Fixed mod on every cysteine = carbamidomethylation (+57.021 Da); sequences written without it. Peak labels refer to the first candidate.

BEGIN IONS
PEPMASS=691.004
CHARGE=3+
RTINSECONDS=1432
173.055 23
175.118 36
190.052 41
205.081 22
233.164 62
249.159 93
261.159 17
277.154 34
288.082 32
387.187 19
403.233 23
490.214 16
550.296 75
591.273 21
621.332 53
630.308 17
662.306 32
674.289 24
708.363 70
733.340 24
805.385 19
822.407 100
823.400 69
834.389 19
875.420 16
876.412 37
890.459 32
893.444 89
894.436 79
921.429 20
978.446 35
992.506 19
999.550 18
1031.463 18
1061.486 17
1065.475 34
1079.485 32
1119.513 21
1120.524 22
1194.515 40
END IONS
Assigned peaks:
y1 +R	175.118
y3 +VE	403.233
y4 +F	550.296
y5 +A	621.332
y6 +S	708.363
y7 +N	822.407
y8 +A	893.444
y9 +V	992.506
y7-NH3	805.385
y8-NH3	876.412
b9-H2O	1061.486
Best match: [Carbamyl]-YITGETKDQVANSAFVER, probability 0.90
Modifications: carbamylation on the N-terminus
Elemental formula: C89H139N25O32
Theoretical neutral mass: 2070.0018 Da
Explained intensity: 37%
Cleavages seen: 8 of 17
From protein: Heat shock protein HSP 90-alpha (HSP90AA1, P07900)
Location: 493-510
Observed mass: 2069.990 Da
Residues whose order the peaks leave open: Y1-Q9, V16-E17

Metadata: organism=Homo sapiens. Protein amino groups acetylated, ubiquitin removed by USP2 catalytic core, freed lysine amines chemically tagged; ubiquitinated peptides isolated by COFRADIC fractionation; LC-MS/MS on Q Exactive. Sample details: run type: fraction series; strain: Jurkat; material: cell lysate; extract: ubiquitinated peptides (COFRADIC enrichment); method: Q Exactive. Fragmentation by HCD.